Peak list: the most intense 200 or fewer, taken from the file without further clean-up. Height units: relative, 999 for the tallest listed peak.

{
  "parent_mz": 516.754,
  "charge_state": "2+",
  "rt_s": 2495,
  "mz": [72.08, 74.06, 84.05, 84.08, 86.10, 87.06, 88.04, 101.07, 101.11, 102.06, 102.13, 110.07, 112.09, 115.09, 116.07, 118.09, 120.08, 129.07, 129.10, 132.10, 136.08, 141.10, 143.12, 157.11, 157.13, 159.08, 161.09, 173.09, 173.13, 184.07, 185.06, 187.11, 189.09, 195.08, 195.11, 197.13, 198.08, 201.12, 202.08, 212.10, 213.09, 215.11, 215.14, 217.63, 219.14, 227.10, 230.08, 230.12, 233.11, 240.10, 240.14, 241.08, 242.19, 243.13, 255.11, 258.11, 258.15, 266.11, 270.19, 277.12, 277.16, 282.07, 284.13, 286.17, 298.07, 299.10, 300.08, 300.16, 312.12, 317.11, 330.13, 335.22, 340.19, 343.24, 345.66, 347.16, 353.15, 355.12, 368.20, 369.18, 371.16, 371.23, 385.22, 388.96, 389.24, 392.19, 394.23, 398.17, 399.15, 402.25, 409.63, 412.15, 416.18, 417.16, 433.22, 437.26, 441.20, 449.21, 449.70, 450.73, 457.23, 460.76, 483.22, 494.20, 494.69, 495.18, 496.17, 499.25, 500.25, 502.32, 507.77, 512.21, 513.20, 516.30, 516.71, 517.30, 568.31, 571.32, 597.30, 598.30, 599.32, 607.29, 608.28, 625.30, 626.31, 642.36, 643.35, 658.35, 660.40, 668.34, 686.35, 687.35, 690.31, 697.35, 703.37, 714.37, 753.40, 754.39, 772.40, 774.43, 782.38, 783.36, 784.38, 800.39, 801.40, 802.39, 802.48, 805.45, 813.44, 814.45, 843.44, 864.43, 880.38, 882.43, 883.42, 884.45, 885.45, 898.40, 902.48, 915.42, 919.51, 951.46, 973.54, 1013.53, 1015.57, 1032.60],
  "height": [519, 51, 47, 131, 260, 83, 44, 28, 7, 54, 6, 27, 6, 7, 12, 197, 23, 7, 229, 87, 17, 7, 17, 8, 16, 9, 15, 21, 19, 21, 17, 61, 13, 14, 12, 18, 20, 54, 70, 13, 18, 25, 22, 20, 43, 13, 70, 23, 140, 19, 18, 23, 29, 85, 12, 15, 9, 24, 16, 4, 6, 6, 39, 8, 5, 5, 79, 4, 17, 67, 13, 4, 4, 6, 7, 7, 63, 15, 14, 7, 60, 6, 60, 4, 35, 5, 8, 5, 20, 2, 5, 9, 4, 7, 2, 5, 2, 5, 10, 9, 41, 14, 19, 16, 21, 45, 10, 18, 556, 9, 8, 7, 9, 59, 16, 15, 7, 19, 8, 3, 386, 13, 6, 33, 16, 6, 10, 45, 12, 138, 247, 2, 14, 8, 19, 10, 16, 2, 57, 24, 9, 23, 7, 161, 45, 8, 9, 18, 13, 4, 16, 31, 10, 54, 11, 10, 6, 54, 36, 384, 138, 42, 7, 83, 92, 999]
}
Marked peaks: 118.09 = y1 +V; 233.11 = y2 +D; 347.16 = y3 +N; 270.19 = b2 +RL; 385.22 = b3 +D; 500.25 = b4 +D; 599.32 = b5 +V; 300.16 = b5^2; 686.35 = b6 +S; 800.39 = b7 +N; 915.42 = b8 +D; 215.11 = y2-H2O; 330.13 = y3-NH3; 416.18 = y4-H2O; 417.16 = y4-NH3; 368.20 = b3-NH3; 483.22 = b4-NH3; 668.34 = b6-H2O; 782.38 = b7-H2O; 783.36 = b7-NH3; 898.40 = b8-NH3; 449.21 = b8-H2O^2; 449.70 = b8-NH3^2; 571.32 = a5; 658.35 = a6; 772.40 = a7; 184.07 = int(SN-H2O); 187.11 = int(VS); 202.08 = int(SN); 230.08 = int(ND); 299.10 = int(SND-H2O); 317.11 = int(SND); 72.08 = V immonium; 86.10 = L/I immonium; 87.06 = N immonium; 88.04 = D immonium; 112.09 = R-NH3 immonium; 687.35 = b6 iso1
Sequence: RLDDVSNDV, probability 0.99
PTMs: none
Elemental formula: C41H69N13O18
Monoisotopic mass: 1031.4884 Da
Intensity explained: 49%
Backbone bonds with an ion: 7 of 8
Precursor neutral mass: 1031.493 Da
Order not shown by the fragments: R1-L2

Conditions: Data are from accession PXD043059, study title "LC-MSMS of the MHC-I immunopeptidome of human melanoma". Taxonomy: Homo sapiens. Sample details: extract: MHC class I immunoprecipitated peptides. Note that the peptides were measured with no protease digestion. The peptides were measured on orbitrap.